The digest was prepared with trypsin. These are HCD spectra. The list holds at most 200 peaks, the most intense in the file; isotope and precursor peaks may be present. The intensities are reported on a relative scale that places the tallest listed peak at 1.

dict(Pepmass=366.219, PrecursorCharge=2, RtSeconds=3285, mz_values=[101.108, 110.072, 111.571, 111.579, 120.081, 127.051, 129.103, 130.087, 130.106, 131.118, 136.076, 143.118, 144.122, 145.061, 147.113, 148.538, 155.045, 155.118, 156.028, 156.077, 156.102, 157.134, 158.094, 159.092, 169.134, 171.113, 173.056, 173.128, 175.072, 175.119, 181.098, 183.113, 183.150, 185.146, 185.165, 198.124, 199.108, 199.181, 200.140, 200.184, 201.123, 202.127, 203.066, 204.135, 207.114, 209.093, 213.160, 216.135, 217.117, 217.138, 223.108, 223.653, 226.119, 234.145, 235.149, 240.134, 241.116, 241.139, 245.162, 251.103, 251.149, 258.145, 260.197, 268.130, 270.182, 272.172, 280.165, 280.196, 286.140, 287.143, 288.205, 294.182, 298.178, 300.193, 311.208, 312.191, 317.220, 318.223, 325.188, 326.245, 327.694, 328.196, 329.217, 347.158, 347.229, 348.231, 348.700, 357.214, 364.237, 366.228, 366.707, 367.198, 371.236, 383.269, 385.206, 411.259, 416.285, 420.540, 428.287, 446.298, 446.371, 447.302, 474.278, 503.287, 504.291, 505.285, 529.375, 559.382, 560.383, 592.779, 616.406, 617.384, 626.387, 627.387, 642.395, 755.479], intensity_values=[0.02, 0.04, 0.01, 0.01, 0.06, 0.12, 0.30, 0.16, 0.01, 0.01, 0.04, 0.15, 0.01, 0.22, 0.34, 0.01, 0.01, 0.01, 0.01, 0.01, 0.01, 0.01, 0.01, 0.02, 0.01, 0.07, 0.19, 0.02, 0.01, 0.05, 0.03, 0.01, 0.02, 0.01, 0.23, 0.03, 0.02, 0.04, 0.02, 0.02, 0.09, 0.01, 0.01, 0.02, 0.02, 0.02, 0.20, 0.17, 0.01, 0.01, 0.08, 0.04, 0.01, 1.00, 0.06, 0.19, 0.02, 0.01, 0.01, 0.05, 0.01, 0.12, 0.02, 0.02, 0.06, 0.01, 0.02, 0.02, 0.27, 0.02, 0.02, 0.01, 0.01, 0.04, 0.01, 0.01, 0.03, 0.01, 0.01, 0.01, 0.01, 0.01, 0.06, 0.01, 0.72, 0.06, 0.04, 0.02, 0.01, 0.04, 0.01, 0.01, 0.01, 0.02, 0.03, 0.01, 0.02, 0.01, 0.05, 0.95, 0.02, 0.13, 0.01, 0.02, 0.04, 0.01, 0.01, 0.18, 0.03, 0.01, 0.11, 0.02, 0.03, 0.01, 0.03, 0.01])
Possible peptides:
1. DGLVLSK, confident, 98%
Molecular formula: C32H58N8O11 | Calculated monoisotopic mass: 730.4225 Da | Protein match: Fimbrin (SAC6, A0A1D8PPY8) | Residues: 184-190 | Precursor neutral mass: 730.423 Da | Order not fixed by the main ion series: none
Assignments:
101.11	immonium K
129.10	y1-H2O
130.09	y1-NH3
130.11	y1-H2O 13C
143.12	int GL-CO
144.12	int GL-CO 13C
145.06	a2
147.11	y1
155.05	b2-H2O
171.11	int GL
173.06	b2
173.13	int LS-CO
183.11	int LS-H2O
185.17	int LV-CO
201.12	int LS
202.13	int LS 13C
213.16	int LV
216.14	y2-H2O
217.12	y2-NH3
217.14	y2-H2O 13C
223.65	y4++
234.15	y2
235.15	y2 13C
258.15	a3
268.13	b3-H2O
270.18	int GLV
280.20	y5++
286.14	b3
287.14	b3 13C
300.19	y6-NH3++
326.25	int LVL
329.22	y3-H2O
347.23	y3
348.23	y3 13C
357.21	prec-H2O++
385.21	b4
428.29	y4-H2O
446.30	y4
447.30	y4 13C
559.38	y5
560.38	y5 13C
616.41	y6